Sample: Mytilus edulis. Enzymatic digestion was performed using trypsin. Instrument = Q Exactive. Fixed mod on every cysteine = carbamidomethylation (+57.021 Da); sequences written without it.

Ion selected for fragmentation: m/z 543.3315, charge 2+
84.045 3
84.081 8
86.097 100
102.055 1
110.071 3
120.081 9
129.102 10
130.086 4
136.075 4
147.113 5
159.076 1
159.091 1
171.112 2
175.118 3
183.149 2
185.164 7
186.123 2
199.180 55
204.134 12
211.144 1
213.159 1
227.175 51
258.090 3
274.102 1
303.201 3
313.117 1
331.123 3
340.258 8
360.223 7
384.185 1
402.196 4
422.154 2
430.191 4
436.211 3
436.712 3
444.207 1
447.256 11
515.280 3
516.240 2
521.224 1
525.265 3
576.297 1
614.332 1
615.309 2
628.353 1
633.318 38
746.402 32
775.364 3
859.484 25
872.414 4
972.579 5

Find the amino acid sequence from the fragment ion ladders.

The uncharged mass of the precursor at m/z 543.3315 (2+) is 1084.648 Da.

Starting from water plus a proton (19.018), the y series reads from the C-terminus:
y1 147.113: +128.095 = K
y2 204.134: +57.021 = G
y3 303.201: +99.067 = V
y4 360.223: +57.022 = G
y5 447.256: +87.033 = S
y6 576.297: +129.041 = E
y7 633.318: +57.021 = G
y8 746.402: +113.084 = L/I
y9 859.484: +113.082 = L/I
What remains between the final y ion and the whole peptide (MH+)? 226.17 = maybe L/I + L/I

With a proton (1.007) as the starting point, the b ladder from the N-terminus reads:
b2 227.175: +226.168 = maybe L/I + L/I
b3 340.258: +113.083 = L/I

Sequence with mass gaps: [226.168]LLGESGVGK. L stands for leucine or isoleucine, which have the same mass.

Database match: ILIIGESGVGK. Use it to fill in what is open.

226.168: IL, 226.168 by calculation
Whole peptide: calculated 1084.649 Da, measured 1084.648.

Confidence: very strong, 99%
Peaks accounted for: 86.097 -> imm L/I | 199.180 -> a2 | 227.175 -> b2 | 633.318 -> y7 | 746.402 -> y8 | 859.484 -> y9 | 204.134 -> y2 | 447.256 -> y5 | 129.102 -> y1-H2O | 340.258 -> b3 | 84.081 -> imm K-NH3 | 360.223 -> y4 | 147.113 -> y1 | 130.086 -> y1-NH3 | 84.045 -> imm E-H2O | 303.201 -> y3 | 331.123 -> int GESG | 171.112 -> int IG | 186.123 -> y2-H2O | 615.309 -> y7-H2O | 576.297 -> y6 | 274.102 -> int GES | 102.055 -> imm E